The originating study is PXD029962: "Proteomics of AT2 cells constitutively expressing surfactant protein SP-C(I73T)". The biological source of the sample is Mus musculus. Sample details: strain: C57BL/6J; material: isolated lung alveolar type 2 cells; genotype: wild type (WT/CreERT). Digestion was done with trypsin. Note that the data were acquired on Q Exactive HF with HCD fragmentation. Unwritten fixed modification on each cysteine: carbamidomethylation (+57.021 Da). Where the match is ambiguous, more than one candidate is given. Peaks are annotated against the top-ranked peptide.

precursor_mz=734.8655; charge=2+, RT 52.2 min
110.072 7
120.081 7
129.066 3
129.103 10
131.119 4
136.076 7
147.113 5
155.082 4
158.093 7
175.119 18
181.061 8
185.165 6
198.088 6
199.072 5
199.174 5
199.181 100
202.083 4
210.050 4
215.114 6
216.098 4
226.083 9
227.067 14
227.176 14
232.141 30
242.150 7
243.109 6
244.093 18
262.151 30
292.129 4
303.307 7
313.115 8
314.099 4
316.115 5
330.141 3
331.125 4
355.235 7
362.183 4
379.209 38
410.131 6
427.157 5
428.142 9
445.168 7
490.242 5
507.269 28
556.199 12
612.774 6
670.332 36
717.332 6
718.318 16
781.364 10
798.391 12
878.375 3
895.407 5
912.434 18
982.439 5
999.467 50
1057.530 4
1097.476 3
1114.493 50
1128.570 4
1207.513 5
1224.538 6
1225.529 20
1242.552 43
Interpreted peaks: 175.119 [y1+] | 232.141 [y2+] | 379.209 [y3+] | 507.269 [y4+] | 670.332 [y5+] | 798.391 [y6+] | 912.434 [y7+] | 999.467 [y8+] | 1114.493 [y9+] | 1242.552 [y10+] | 227.176 [b2+] | 355.235 [b3+] | 158.093 [y1-NH3+] | 215.114 [y2-NH3+] | 362.183 [y3-NH3+] | 490.242 [y4-NH3+] | 781.364 [y6-NH3+] | 895.407 [y7-NH3+] | 982.439 [y8-NH3+] | 1097.476 [y9-NH3+] | 1224.538 [y10-H2O+] | 1225.529 [y10-NH3+] | 612.774 [y10-H2O++] | 199.181 [a2+] | 202.083 [int. SN] | 216.098 [int. QD-CO] | 242.150 [int. IQ] | 243.109 [int. NQ] | 244.093 [int. QD] | 292.129 [int. QY] | 313.115 [int. QDS-H2O] | 330.141 [int. SNQ] | 331.125 [int. QDS] | 445.168 [int. QDSN] | 120.081 [Imm-F] | 136.076 [Imm-Y]
Proposed sequence: LIQDSNQYQFGR
Confidence: almost certain
Other candidates: none close
PTMs: none
Elemental formula: C64H97N19O21
Calculated monoisotopic mass: 1467.7106 Da
Intensity explained: 75%
Bonds covered: 10 of 11
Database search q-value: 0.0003
Protein: Unconventional myosin-Va (Myo5c, E9Q1F5)
Protein's organism: Mus musculus
Precursor neutral mass: 1467.716 Da